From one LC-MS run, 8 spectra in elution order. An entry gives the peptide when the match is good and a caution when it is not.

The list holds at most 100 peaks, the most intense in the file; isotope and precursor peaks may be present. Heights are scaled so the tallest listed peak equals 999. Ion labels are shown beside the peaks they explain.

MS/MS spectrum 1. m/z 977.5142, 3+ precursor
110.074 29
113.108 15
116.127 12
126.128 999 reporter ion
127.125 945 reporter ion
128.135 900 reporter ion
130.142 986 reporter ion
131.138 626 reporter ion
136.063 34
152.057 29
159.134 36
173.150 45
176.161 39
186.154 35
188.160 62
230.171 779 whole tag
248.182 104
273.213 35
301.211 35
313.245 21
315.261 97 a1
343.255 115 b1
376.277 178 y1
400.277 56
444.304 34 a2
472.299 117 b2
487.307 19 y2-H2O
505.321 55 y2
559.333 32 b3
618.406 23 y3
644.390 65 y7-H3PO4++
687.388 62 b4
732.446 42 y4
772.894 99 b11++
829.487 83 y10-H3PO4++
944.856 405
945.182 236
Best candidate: [TMT6plex]-IESQTQEEVRDS[Phospho]K[TMT6plex]ENIEK[TMT6plex] selected as M+1
P(correct): 98%
Monoisotopic mass: 2928.5050 Da

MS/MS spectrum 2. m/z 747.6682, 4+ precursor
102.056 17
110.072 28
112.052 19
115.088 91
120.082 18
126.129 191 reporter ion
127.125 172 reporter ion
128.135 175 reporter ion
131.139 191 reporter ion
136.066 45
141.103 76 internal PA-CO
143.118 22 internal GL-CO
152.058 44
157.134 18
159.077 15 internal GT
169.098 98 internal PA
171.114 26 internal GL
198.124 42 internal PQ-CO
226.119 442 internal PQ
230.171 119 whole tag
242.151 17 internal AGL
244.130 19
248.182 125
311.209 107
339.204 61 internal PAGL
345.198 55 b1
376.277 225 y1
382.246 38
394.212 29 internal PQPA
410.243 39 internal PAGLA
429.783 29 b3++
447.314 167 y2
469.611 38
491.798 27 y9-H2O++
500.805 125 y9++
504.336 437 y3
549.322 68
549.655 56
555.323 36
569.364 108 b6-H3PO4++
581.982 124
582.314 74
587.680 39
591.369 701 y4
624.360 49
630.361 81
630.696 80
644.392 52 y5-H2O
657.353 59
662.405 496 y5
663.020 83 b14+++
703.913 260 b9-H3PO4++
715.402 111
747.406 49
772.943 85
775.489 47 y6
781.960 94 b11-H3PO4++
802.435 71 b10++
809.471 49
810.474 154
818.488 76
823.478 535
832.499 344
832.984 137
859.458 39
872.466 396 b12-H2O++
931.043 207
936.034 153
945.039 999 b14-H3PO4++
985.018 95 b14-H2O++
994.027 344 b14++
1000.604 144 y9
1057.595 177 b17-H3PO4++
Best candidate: [TMT6plex]-DK[TMT6plex]RPLS[Phospho]GPDVGTPQPAGLASGAK[TMT6plex] selected as M+1
P(correct): 99%
Monoisotopic mass: 2985.6257 Da

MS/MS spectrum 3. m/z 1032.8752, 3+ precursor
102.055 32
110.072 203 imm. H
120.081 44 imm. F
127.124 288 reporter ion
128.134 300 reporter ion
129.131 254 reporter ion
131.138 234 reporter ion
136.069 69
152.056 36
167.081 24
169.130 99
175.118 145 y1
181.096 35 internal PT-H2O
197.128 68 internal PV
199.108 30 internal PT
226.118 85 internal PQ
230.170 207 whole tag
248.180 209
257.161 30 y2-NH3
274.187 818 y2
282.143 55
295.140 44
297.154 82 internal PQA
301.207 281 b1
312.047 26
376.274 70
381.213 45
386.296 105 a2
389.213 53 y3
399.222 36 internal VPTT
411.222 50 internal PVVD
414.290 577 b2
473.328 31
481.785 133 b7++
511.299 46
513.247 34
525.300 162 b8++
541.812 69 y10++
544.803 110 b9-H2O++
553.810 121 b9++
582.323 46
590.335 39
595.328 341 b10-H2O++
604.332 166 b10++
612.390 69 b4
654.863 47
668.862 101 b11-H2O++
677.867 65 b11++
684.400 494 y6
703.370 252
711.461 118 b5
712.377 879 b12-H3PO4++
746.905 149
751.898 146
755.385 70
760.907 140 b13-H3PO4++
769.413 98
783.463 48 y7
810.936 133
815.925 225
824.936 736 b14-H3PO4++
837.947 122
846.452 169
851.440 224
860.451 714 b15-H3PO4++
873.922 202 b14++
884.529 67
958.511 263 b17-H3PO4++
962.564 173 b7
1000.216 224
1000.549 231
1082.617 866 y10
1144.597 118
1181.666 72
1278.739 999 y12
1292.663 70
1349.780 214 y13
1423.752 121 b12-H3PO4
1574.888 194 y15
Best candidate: [TMT6plex]-AIPTVNHSGTFS[Phospho]PQAPVPTTVPVVDVR selected as M+1
P(correct): 90%
Also possible: [TMT6plex]-AIPTVNHSGT[Phospho]FSPQAPVPTTVPVVDVR selected as M+1 5%
Monoisotopic mass: 3094.6055 Da

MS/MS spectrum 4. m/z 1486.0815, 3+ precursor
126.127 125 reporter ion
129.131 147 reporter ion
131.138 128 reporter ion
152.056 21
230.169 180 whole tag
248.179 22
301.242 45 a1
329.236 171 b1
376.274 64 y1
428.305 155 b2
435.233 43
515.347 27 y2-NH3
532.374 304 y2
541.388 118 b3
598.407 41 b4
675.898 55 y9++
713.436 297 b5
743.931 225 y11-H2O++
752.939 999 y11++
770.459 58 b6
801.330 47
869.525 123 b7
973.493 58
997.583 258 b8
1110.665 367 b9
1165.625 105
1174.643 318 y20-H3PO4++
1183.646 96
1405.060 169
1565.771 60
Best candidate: [TMT6plex]-VVLGDGVQLPPGDYSTT[Phospho]PGGTLFSTT[Phospho]PGGTRIIYDRK[TMT6plex] selected as M+2
P(correct): 25%
Also possible: [TMT6plex]-VVLGDGVQLPPGDYS[Phospho]TTPGGTLFSTT[Phospho]PGGTRIIYDRK[TMT6plex] selected as M+2 10%; [TMT6plex]-VVLGDGVQLPPGDYSTT[Phospho]PGGTLFS[Phospho]TTPGGTRIIYDRK[TMT6plex] selected as M+2 10%; [TMT6plex]-VVLGDGVQLPPGDYS[Phospho]TT[Phospho]PGGTLFSTTPGGTRIIYDRK[TMT6plex] selected as M+2 5%

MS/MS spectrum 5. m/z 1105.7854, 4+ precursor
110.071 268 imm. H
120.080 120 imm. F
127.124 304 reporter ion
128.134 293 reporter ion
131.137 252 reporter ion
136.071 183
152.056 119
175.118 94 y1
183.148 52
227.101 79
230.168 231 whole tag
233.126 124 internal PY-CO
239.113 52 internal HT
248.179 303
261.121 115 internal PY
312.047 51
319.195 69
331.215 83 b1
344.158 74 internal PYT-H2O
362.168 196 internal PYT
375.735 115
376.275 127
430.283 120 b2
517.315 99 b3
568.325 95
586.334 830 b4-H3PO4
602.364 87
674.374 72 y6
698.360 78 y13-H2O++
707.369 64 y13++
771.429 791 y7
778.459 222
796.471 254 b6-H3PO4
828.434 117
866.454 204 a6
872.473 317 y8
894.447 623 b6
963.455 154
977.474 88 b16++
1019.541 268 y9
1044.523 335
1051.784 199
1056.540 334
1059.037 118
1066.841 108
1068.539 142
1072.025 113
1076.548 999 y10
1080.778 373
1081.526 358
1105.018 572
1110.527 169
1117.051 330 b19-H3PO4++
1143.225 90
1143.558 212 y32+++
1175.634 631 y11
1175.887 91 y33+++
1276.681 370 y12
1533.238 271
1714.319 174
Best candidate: [TMT6plex]-TVSS[Phospho]PIPYTPSPSSSRPIS[Phospho]PGLSYASHTVGFTPPTSLTR selected as M+1
P(correct): 65%
Also possible: [TMT6plex]-TVSS[Phospho]PIPYTPS[Phospho]PSSSRPISPGLSYASHTVGFTPPTSLTR selected as M+1 25%

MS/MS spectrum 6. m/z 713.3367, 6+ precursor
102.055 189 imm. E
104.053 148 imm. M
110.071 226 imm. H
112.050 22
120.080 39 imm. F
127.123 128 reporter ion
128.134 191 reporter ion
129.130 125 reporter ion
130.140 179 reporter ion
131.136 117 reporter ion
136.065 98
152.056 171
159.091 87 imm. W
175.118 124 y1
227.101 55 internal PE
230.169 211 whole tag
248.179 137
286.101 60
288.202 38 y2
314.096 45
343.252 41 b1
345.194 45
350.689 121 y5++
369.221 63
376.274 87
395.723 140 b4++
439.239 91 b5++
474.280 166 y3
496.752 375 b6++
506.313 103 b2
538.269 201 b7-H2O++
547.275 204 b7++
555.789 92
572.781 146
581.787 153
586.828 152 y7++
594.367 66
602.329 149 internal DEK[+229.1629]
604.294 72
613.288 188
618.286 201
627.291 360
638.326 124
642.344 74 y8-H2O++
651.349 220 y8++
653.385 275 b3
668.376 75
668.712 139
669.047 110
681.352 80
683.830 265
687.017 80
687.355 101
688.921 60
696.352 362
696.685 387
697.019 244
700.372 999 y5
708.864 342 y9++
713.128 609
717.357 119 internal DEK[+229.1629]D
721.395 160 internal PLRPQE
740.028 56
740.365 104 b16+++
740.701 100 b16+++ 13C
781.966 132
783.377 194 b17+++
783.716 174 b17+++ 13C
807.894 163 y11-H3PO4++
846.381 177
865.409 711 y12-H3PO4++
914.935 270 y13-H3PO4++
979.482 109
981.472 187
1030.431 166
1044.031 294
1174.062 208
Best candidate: [+229.1629]-LYFHSDTC[+58.0055]LPLRPQEMEVDS[+79.9663]EDEK[+229.1629]DPEWLR selected as M+1
P(correct): 80%
Also possible: [+229.1629]-LYFHSDTC[+58.0055]LPLRPQ[+0.9840]EMEVDS[+79.9663]EDEK[+229.1629]DPEWLR 5%

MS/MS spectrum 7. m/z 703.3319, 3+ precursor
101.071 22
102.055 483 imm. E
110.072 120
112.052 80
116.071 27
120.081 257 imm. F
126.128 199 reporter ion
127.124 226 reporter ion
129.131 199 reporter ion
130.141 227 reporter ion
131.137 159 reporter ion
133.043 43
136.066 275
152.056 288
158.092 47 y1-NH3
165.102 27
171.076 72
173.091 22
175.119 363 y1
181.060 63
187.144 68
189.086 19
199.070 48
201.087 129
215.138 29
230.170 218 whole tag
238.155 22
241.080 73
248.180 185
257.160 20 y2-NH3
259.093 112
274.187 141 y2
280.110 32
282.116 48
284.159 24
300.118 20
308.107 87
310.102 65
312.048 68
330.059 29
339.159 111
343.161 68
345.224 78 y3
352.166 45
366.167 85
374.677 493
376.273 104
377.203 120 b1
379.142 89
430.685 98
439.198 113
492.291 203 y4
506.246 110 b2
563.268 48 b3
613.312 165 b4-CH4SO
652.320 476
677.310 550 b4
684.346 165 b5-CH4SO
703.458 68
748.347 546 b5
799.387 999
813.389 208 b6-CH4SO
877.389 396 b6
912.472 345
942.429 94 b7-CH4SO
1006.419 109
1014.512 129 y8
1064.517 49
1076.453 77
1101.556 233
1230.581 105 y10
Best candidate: [+229.1629]-M[+15.9949]EGNAEESTLFC[+58.0055]FAVR selected as M+1
P(correct): 90%

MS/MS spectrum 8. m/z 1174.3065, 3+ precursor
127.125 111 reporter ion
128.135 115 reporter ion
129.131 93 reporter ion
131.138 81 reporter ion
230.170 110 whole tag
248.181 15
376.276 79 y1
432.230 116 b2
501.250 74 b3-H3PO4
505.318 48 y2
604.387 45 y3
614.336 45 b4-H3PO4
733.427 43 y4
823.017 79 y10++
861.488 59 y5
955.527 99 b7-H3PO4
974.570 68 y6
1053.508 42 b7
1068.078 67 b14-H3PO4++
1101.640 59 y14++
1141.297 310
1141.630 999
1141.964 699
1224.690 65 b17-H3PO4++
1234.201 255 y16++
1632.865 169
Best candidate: [TMT6plex]-SDS[Phospho]LILDHQWELEK[TMT6plex]LSLLQEVEK[TMT6plex] selected as M+1
P(correct): 95%
Monoisotopic mass: 3518.8882 Da

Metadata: The specimen is from Homo sapiens. Recorded for this sample: strain: NCI-H1155; material: cells; health: lung cancer cell line; dose: 1 µM; time: 3 h; extract: IMAC phosphopeptide enrichment; tmt channels: DMSO vehicle, foretinib, cabozantinib (duplicates each). Protease: trypsin. What were the spectra measured on? Q Exactive.